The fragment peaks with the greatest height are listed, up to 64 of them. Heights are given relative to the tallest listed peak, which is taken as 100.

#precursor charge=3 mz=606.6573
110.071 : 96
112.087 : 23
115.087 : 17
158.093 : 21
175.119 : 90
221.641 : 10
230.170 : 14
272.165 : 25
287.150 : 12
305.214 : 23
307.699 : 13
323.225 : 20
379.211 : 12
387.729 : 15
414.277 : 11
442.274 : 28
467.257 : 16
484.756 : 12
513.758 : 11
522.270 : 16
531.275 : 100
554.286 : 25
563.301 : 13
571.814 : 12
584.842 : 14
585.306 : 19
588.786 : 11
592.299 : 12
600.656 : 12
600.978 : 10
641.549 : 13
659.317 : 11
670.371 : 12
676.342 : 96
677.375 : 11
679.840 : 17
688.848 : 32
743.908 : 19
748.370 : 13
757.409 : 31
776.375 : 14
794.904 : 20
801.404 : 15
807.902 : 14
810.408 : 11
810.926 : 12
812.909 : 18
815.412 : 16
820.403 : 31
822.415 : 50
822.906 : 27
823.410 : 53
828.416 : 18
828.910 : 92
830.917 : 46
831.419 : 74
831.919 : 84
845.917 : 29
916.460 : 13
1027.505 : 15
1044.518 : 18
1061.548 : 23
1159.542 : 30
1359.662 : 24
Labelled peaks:
- y9²⁺, 531.275
- immonium H, 110.071
- y6, 676.342
- y1, 175.119
- b12²⁺, 822.415
- y12²⁺, 688.848
- b4, 757.409
- y10-NH3, 1159.542
- b1, 442.274
- b2²⁺, 272.165
- y12-NH3, 1359.662
- cleaved tag, 305.214
- y9, 1061.548
- immonium R-NH3, 112.087
- y1-NH3, 158.093
- y9-NH3, 1044.518
- y12-H2O²⁺, 679.840
- y7-NH3, 815.412
- y4, 522.270
- y8²⁺, 467.257
- y8-NH3, 916.460
- b7-NH3²⁺, 563.301
- b4²⁺, 379.211
- b6-H2O²⁺, 484.756
- p-H2O³⁺, 600.656
- b7²⁺, 571.814
- a1, 414.277
- y6-NH3, 659.317
- y10²⁺, 588.786
- b1²⁺, 221.641
- p-NH3³⁺, 600.978
Interpretation: (tmtpro)-HTVDQTRPGAFER, probability 99%
Modified residues: a TMTpro tag on the N-terminus
Calculated mass: 1816.9505 Da
Mass error: -0.2 ppm
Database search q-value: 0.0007
From protein: Prolow-density lipoprotein receptor-related protein 1 (LRP1, Q07954)
Location: 2310-2322
Stretches of unproven order: T6-R7, P8-G9, A10-E12

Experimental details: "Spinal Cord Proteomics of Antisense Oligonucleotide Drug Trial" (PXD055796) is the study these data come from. Origin (species): Homo sapiens. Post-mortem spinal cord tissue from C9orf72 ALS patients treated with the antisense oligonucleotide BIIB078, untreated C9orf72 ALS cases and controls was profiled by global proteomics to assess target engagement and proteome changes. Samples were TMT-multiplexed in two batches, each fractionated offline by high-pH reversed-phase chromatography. Sample details: run type: fraction series; material: spinal cord tissue; extract: high-pH reversed-phase peptide fraction; fraction: 56. Protein digestion was performed with trypsin. The fragmentation method was HCD, and the measurements were made on Orbitrap Astral.